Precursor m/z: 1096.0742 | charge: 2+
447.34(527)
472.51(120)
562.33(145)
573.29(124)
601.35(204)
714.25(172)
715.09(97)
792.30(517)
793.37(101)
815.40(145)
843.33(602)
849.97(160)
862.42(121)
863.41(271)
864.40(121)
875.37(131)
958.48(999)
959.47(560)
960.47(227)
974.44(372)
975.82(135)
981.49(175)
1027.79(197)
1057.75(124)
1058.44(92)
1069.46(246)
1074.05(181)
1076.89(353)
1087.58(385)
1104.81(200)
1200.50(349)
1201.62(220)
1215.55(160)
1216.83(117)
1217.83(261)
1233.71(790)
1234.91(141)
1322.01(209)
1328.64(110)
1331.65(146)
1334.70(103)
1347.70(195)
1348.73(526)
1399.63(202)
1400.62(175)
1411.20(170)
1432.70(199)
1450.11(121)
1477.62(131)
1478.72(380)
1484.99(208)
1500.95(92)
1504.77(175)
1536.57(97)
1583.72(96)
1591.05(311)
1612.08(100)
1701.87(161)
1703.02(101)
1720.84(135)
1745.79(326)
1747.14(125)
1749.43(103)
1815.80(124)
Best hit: [TMT6plex]-LEELEDELQATEDAK[TMT6plex]
Reliability: 0.99
Intensity explained: 60%
Fragment matches: 958.48 b6; 1233.71 y9; 843.33 b5; 959.47 b6 iso1; 447.34 y2; 1348.73 y10; 792.30 y5; 1200.50 b8; 1591.05 y12; 863.41 y6; 1069.46 b7-H2O; 1201.62 b8 iso1; 601.35 b3; 1399.63 b10; 1104.81 y8; 1400.62 b10 iso1; 714.25 b4; 1701.87 y13-H2O; 1215.55 y9-H2O; 1331.65 y10-NH3; 562.33 y3; 815.40 a5; 1477.62 y11; 573.29 a3; 1815.80 b14; 864.40 y6 iso1; 472.51 b2; 1328.64 b9; 793.37 y5 iso1; 1703.02 y13-H2O iso1; 715.09 b4 iso1; 1500.95 b11

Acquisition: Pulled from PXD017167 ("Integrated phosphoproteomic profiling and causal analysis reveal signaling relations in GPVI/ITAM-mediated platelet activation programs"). The sample is from Homo sapiens. Experimental condition: material: washed platelets; clinical group: healthy; extract: phosphotyrosine immunoaffinity enriched peptides. The digesting enzyme was trypsin. Which instrument and fragmentation? Orbitrap Fusion ETD and CID. Fragment tolerance: 0.5 m/z.